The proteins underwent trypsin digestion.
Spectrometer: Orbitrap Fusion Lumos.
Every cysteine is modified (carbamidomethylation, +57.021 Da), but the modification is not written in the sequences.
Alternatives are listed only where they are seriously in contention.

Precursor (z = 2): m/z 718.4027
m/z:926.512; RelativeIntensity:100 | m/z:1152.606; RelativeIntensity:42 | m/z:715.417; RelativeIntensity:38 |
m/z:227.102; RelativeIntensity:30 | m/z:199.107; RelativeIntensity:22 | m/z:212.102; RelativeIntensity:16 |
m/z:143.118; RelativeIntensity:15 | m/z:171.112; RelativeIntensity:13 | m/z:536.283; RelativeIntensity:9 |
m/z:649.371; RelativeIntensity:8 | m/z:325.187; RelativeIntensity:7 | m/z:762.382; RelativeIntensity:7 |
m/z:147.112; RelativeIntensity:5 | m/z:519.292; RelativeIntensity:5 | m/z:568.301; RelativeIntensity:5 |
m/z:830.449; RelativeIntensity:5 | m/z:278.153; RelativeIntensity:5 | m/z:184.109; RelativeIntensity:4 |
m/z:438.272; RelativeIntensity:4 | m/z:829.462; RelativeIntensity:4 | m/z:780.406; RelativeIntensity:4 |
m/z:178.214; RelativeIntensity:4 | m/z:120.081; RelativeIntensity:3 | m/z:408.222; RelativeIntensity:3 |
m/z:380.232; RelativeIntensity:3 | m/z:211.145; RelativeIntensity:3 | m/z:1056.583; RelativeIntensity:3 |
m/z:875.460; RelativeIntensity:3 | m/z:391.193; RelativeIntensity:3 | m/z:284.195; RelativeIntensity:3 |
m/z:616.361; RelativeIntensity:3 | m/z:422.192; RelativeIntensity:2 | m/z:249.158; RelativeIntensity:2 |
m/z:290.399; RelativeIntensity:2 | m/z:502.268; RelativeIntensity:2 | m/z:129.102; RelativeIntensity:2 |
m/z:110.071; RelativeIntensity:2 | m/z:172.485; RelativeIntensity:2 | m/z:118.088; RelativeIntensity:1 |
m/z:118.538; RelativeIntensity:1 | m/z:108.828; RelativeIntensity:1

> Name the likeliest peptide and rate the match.
GLLPEPNPVQIMK
How sure: 99%

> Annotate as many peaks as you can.
y8 (926.51) | y10 (1152.61) | y6 (715.42) | PE internal (227.10) | PE-CO internal (199.11) | PN internal (212.10) | a2 (143.12) | b2 (171.11) | PNPVQ internal (536.28) | PVQ internal (325.19) | y1 (147.11) | y4 (519.29) | y2 (278.15) | PN-CO internal (184.11) | PVQI internal (438.27) | y7 (829.46) | PNPV internal (408.22) | LP internal (211.15) | b3 (284.20) | y4-NH3 (502.27) | y1-H2O (129.10)

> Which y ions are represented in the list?
y1, y2, y4, y6, y7, y8 and y10.